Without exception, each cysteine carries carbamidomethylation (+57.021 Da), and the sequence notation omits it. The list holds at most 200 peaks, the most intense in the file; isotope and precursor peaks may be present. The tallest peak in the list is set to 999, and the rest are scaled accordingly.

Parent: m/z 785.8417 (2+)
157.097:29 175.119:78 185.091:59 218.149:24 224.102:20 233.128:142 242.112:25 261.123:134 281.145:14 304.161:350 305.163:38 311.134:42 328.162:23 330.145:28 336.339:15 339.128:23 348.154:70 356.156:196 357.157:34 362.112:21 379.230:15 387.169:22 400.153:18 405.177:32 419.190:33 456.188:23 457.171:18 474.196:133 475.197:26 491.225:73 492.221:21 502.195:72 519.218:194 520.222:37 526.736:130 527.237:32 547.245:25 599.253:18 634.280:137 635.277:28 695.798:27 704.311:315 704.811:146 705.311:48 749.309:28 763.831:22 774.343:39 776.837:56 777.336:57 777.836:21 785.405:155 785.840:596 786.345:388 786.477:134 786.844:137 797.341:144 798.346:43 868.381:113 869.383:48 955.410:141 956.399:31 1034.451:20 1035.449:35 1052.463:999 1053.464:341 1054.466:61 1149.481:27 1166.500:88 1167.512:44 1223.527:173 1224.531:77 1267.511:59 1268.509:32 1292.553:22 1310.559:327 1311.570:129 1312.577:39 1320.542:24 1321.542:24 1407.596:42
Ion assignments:
  175.119 y1 +R
  304.161 y2 +E
  419.190 y3 +D
  547.245 y4 +Q
  634.280 y5 +S
  797.341 y6 +Y
  868.381 y7 +A
  955.410 y8 +S
  1052.463 y9 +P
  526.736 y9++
  1166.500 y10 +N
  1223.527 y11 +G
  1310.559 y12 +S
  1407.596 y13 +P
  704.311 y13++
  261.123 b2 +YP
  348.154 b3 +S
  405.177 b4 +G
  519.218 b5 +N
  774.343 b8 +PSA
  1267.511 b12
  1034.451 y9-H2O
  1035.449 y9-NH3
  1149.481 y10-NH3
  1292.553 y12-H2O
  695.798 y13-NH3++
  330.145 b3-H2O
  387.169 b4-H2O
  502.195 b5-NH3
  599.253 b6-NH3
  233.128 a2
  491.225 a5
  776.837 precursor-H2O++
  785.840 precursor++
  157.097 internal PS-CO
  185.091 internal PS
  224.102 internal PSG-H2O
  242.112 internal PSG
  356.156 internal PSGN
  305.163 y2 M+1
  357.157 internal PSGN M+1
  520.222 b5 M+1
  527.237 y9++ M+1
  635.277 y5 M+1
  704.811 y13++ M+1
  705.311 y13++ M+2
  777.336 precursor-H2O++ M+1
  777.836 precursor-H2O++ M+2
  786.345 precursor++ M+1
  786.844 precursor++ M+2
  798.346 y6 M+1
  869.383 y7 M+1
  1053.464 y9 M+1
  1054.466 y9 M+2
  1167.512 y10 M+1
  1224.531 y11 M+1
  1268.509 b12 M+1
  1311.570 y12 M+1
  1312.577 y12 M+2
Leading candidate: YPSGNPSAYSQDER
Reliability: very strong
Modifications: none | Formula: C66H95N19O26 | Monoisotopic mass: 1569.6696 Da | Precursor error: -0.5 ppm | Explained intensity: 89% | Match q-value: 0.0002 | Protein match: Outer membrane protein c (oprC, O66812) | Position in protein: 194-207 | Organism: Aquifex aeolicus | Observed mass: 1569.669 Da | Cleavage: one end was not made by the enzyme | Residues whose order the peaks leave open: none

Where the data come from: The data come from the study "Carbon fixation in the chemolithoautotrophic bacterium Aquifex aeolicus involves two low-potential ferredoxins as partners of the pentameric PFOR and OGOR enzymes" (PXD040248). Material from Aquifex aeolicus was analysed. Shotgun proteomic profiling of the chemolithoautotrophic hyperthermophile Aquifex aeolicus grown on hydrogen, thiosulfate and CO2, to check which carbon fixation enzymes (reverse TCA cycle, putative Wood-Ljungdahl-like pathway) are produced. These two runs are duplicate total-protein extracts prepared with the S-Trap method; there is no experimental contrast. The sample: strain: VF5; material: cells; medium: SME mineral medium with thiosulfate under H2/CO2; time: late exponential phase; extract: total protein extract (5% SDS), S-Trap digestion. Protein cleavage by trypsin. Peptides were fragmented with HCD and the spectra were recorded on Q Exactive.